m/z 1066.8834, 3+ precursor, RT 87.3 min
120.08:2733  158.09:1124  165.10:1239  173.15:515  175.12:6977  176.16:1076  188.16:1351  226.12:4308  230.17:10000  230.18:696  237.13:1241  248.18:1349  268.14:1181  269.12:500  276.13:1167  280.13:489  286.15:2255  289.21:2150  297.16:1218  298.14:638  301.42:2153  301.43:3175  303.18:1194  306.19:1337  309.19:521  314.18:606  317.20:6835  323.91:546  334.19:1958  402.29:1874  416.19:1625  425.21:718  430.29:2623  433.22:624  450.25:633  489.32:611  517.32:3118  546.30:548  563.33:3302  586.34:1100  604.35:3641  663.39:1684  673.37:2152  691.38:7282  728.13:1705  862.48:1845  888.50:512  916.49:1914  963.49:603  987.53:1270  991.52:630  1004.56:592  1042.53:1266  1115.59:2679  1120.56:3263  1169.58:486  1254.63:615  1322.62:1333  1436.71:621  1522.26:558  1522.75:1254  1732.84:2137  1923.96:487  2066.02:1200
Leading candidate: (+229.16)-SLSSSPQAQPPRPAELSDEEVAELFQR picked at isotope +1
Reliability: fair
Other possibilities: (+229.16)-SLSSSPQAQPPR(+0.98)PAELSDEEVAELFQR [speculative]
The extra dalton could be deamidation or an isotope peak.
Precursor neutral mass: 3197.628 Da (M+1 peak)
Fragment assignments, assuming the first: 120.08 -> immonium F, 158.09 -> y1-NH3, 175.12 -> y1, 226.12 -> int(PQ), 230.17 -> intact tag, 276.13 -> int(FQ), 280.13 -> int(PAE-H2O), 286.15 -> y2-NH3, 289.21 -> a1, 297.16 -> int(PQA), 298.14 -> int(PAE), 303.18 -> y2, 317.20 -> b1, 402.29 -> a2, 425.21 -> int(PQAQ), 430.29 -> b2, 433.22 -> y3-NH3, 450.25 -> y3, 489.32 -> a3, 517.32 -> b3, 546.30 -> y4-NH3, 563.33 -> y4, 586.34 -> b4-H2O, 604.35 -> b4, 663.39 -> a5, 673.37 -> b5-H2O, 691.38 -> b5, 862.48 -> y7, 888.50 -> a7, 916.49 -> b7, 987.53 -> b8, 991.52 -> y8, 1115.59 -> b9, 1120.56 -> y9, 1322.62 -> y11, 1732.84 -> y15, 2066.02 -> y18-NH3

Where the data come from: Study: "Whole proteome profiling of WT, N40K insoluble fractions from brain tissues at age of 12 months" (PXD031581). organism=Mus musculus. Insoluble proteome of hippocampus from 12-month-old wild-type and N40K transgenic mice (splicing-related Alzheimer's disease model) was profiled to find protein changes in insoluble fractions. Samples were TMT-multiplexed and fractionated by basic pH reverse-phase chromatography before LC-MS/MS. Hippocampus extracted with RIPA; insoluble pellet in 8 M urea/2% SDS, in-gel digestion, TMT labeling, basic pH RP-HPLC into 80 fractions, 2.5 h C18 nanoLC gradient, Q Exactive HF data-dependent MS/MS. Conditions of this sample: run type: fraction series; material: hippocampus; time: 12 months of age; extract: RIPA-insoluble fraction (8 M urea, 2% SDS); tmt mix: wild type and N40K transgenic; fraction: 33. Proteins were subjected to digestion with trypsin. Measured on Q Exactive HF (HCD).